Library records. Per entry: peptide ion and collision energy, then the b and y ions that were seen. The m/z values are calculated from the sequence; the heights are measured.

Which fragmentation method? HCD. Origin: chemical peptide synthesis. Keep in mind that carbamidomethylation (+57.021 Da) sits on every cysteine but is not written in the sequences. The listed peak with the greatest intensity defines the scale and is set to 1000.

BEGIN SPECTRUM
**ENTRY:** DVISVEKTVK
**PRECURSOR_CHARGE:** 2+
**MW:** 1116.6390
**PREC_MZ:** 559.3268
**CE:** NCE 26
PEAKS
147.113|120 = y1+
215.103|640 = b2+
246.181|20 = y2+
328.187|180 = b3+
347.229|50 = y3+
352.221|10 = y6++
395.737|120 = y7++
415.219|70 = b4+
452.279|1000 = y8++
475.324|80 = y4+
501.813|110 = y9++
604.366|180 = y5+
643.330|20 = b6+
703.435|190 = y6+
790.467|870 = y7+
872.472|30 = b8+
903.551|430 = y8+
971.541|30 = b9+
END SPECTRUM

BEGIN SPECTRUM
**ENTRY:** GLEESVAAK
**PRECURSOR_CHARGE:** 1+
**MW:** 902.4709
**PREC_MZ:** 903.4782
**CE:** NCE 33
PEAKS
147.113|240 = y1+
171.113|320 = b2+
218.150|240 = y2+
289.187|1000 = y3+
300.155|300 = b3+
388.255|390 = y4+
429.198|270 = b4+
475.287|520 = y5+
516.230|390 = b5+
604.330|250 = y6+
615.298|160 = b6+
686.336|170 = b7+
733.373|150 = y7+
757.373|100 = b8+
END SPECTRUM

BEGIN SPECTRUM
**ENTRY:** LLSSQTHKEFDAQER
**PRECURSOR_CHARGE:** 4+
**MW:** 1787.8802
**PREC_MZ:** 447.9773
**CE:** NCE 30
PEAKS
175.119|340 = y1+
227.175|330 = b2+
304.162|300 = y2+
432.220|470 = y3+
492.567|280 = y12+++
503.257|1000 = y4+
511.749|270 = y8++
521.578|950 = y13+++
559.273|200 = y14+++
580.278|570 = y9++
618.284|640 = y5+
630.802|760 = y10++
694.831|220 = y11++
738.347|690 = y12++
765.353|530 = y6+
781.863|920 = y13++
894.395|620 = y7+
1022.490|430 = y8+
1159.549|60 = y9+
END SPECTRUM

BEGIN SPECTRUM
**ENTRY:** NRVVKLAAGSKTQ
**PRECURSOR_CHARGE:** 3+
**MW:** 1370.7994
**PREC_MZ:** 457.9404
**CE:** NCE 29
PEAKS
147.076|326 = y1+
248.124|196 = y2+
271.151|109 = b2+
296.158|65 = y6++
299.195|43 = b5++
331.677|65 = y7++
355.737|1000 = b6++
370.220|174 = b3+
376.219|152 = y3+
388.219|43 = y8++
391.256|565 = b7++
426.774|87 = b8++
452.267|413 = y9++
463.251|152 = y4+
469.288|870 = b4+
498.801|43 = b10++
520.273|783 = y5+
562.849|196 = b11++
591.310|848 = y6+
597.383|978 = b5+
613.372|152 = b12++
662.347|652 = y7+
710.467|109 = b6+
775.431|87 = y8+
781.504|22 = b7+
END SPECTRUM

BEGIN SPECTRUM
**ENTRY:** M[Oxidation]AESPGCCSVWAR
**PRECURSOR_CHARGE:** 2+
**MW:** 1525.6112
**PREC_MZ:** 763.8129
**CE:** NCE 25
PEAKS
175.119|50 = y1+
219.080|370 = b2+
246.156|80 = y2+
348.122|270 = b3+
432.235|150 = y3+
435.154|270 = b4+
531.304|30 = y4+
546.739|310 = y9++
590.255|170 = y10++
618.336|30 = y5+
654.777|20 = y11++
749.259|10 = b7+
778.366|80 = y6+
938.397|40 = y7+
995.419|90 = y8+
1092.471|1000 = y9+
1095.390|40 = b10+
1179.503|510 = y10+
1281.470|20 = b11+
1308.546|160 = y11+
1379.583|30 = y12+
END SPECTRUM